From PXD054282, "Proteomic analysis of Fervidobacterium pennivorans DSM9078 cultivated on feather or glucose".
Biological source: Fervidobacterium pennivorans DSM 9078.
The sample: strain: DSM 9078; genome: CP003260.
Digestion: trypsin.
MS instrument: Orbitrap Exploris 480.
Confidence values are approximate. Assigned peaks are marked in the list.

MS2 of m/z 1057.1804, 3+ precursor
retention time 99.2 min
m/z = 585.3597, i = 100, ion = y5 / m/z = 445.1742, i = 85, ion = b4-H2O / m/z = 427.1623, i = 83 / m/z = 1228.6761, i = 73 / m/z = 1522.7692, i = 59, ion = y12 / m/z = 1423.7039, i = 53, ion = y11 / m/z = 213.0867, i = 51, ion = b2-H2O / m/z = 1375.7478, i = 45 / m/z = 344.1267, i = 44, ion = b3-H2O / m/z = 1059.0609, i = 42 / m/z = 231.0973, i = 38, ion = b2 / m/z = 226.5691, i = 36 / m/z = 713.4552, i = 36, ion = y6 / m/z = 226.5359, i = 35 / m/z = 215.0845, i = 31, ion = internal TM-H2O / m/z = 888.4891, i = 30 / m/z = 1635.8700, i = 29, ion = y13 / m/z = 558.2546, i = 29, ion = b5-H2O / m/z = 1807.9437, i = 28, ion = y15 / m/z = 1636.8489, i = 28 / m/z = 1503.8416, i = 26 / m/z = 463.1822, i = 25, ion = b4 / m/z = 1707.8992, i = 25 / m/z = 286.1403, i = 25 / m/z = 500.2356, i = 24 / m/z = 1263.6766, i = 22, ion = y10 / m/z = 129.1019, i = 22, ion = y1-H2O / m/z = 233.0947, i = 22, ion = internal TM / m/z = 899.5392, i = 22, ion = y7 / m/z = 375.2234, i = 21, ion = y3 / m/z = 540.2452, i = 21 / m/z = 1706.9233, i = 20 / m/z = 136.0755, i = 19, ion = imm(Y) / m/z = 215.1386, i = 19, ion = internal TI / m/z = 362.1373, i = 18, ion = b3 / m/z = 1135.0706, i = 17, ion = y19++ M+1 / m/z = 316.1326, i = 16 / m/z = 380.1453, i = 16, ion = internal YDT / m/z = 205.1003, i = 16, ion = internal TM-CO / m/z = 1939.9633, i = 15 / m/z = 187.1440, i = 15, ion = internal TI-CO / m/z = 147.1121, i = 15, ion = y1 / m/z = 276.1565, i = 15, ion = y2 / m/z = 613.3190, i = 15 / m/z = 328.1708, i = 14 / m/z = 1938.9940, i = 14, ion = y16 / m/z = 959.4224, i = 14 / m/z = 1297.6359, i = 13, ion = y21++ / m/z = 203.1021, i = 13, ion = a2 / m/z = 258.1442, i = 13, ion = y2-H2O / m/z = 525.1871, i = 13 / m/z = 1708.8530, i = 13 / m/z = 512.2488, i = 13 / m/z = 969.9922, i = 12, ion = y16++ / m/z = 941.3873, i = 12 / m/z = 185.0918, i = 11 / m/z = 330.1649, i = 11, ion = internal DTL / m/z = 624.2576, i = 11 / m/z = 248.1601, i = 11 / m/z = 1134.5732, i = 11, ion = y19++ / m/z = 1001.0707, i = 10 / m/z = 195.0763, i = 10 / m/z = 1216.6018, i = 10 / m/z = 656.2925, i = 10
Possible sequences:
1) ETMTIYYDTLMTAIVC[+57.0215]SNYWKPIVEK (99%)
Formula: C144H221N31O43S3
Calculated monoisotopic mass: 3168.5222 Da
Precursor error: -0.9 ppm
Explained intensity: 57%
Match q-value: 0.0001
Protein's organism: Fervidobacterium pennivorans